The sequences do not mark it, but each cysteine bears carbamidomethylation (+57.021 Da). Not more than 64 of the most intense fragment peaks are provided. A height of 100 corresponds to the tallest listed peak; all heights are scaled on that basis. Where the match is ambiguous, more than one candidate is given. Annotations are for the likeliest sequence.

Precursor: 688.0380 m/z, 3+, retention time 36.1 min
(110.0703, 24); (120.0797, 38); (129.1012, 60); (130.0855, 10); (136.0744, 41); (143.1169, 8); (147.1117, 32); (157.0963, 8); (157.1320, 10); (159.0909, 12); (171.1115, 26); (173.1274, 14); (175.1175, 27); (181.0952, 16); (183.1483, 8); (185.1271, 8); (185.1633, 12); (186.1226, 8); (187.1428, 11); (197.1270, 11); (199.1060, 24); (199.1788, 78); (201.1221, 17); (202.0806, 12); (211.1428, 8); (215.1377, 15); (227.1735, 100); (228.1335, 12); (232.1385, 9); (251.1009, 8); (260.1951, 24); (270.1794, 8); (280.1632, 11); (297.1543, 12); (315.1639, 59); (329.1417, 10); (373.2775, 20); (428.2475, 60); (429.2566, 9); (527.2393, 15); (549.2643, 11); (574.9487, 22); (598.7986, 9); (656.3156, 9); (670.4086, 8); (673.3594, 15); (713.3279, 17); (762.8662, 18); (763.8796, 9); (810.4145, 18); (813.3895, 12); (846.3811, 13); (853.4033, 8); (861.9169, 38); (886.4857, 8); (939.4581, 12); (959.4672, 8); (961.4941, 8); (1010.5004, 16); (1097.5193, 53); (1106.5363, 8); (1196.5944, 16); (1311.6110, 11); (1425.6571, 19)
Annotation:
175.1175 y1+ +R
232.1385 y2+ +G
329.1417 y5++ +HCQ
1425.6571 y11+
713.3279 y11++
762.8662 y12++ +V
813.3895 y13++ +T
227.1735 b2+ +IL
199.1788 a2+
110.0703 immonium H
Proposed peptides:
1. ILPLTVCKMHVLHCQGR - fairly high, 90%
Elemental formula: C89H152N28O22S3; Calculated monoisotopic mass: 2061.0798 Da; Cleavages seen: 7 of 16; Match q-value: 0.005; Residues the ladder does not order: P3-L4, C7-L12, H13-Q15

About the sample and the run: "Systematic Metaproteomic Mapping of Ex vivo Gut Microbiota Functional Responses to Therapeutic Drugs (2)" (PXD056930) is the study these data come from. Sample conditions: organism: human gut metagenome; material: feces (ex vivo cultured gut microbiota). The protease used was trypsin. Instrument: Orbitrap Exploris 480 (fragmentation by HCD).